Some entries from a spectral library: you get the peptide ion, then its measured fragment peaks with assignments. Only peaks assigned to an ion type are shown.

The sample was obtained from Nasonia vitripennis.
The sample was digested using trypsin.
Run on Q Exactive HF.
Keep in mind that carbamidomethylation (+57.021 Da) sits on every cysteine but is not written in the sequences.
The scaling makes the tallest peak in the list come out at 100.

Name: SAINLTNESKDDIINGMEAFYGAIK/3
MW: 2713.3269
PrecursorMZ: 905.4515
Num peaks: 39
200.14 15 internal-IN-CO
215.14 9 internal-LT
228.13 37 internal-IN
260.20 15 y2
272.16 16 b3
303.11 9 internal-NGM
331.23 9 y3
368.19 9 b4-H2O
386.20 24 b4
388.25 35 y4
482.26 10 b5-NH3
499.29 19 b5
551.32 34 y5
636.29 8 b12-NH3 2+
644.80 19 b12 2+
698.39 40 y6
701.34 9 b13 2+
769.42 54 y7
826.40 13 b8-NH3
843.42 23 b8
880.44 8 y8-H2O
898.46 67 y8
1029.50 28 y9
1086.52 79 y10
1100.01 10 y20-NH3 2+
1108.53 18 y20 2+
1156.55 9 b11-NH3
1165.06 9 y21 2+
1183.55 17 y11-NH3
1200.57 100 y11
1213.58 12 y22-NH3 2+
1222.10 15 y22 2+
1271.58 12 b12-NH3
1288.60 69 b12
1296.62 12 y12-NH3
1313.66 31 y12
1384.65 8 b13-NH3
1401.68 50 b13
1656.79 9 y15
Probability correct: 0.99

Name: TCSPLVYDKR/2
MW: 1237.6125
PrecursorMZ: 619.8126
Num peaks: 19
86.10 39 immonium L/I
175.12 37 y1
183.15 5 internal-PL-CO
211.14 7 internal-PL
234.09 21 a2
262.09 53 b2
303.21 66 y2
349.12 14 b3
418.24 7 y3
445.76 27 y7 2+
480.27 13 y8-H2O 2+
489.27 22 y8 2+
569.29 10 y9 2+
581.30 27 y4
610.80 8 prec-H2O 2+
680.37 27 y5
793.46 12 y6
890.51 100 y7
977.54 78 y8
Probability correct: 0.99

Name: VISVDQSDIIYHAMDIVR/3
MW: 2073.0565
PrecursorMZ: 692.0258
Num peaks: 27
159.11 24 internal-SV-CO
173.13 10 internal-IS-CO
175.12 26 y1
185.16 100 a2
187.11 14 internal-SV
199.18 11 internal-II-CO
201.12 23 internal-IS
213.16 52 b2
227.17 9 internal-II
229.12 13 internal-DI
244.09 14 internal-DQ
282.18 16 b3-H2O
300.19 9 b3
387.27 19 y3
446.15 10 internal-DQSD
704.37 27 y6
716.86 11 y12 2+
772.38 11 y13-NH3 2+
780.89 8 y13 2+
838.41 26 y14 2+
841.43 42 y7
931.46 37 y16 2+
1004.50 53 y8
1117.58 35 y9
1230.65 11 y10
1345.68 10 y11
1432.72 12 y12
Probability correct: 0.99

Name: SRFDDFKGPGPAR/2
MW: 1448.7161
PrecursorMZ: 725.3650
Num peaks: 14
175.12 72 y1
212.10 14 internal-GPG
227.11 15 b2-NH3
506.23 43 b4
530.26 13 y10 2+
554.30 15 y6
621.26 86 b5
716.36 47 prec-H2O 2+
716.86 97 prec-NH3 2+
717.36 100 prec-NH3 2+ isotope
829.47 73 y8
896.42 14 b7
944.49 33 y9
1206.58 15 y11
Probability correct: 0.99

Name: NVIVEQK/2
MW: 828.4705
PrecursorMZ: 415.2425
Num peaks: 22
72.08 24 immonium V
84.04 2 immonium E-H2O
84.08 13 immonium K-NH3
86.10 48 immonium L/I
102.06 3 immonium E
129.10 17 y1-H2O
130.09 2 y1-NH3
147.11 8 y1
185.17 8 internal-VI-CO
186.12 100 a2
213.16 7 internal-VI
214.12 23 b2
229.12 3 internal-VE
257.16 7 y2-H2O
258.14 11 y2-NH3
275.17 13 y2
327.20 3 b3
342.20 3 internal-IVE
386.20 19 y3-H2O
404.21 12 y3
503.28 21 y4
616.36 22 y5
Probability correct: 0.99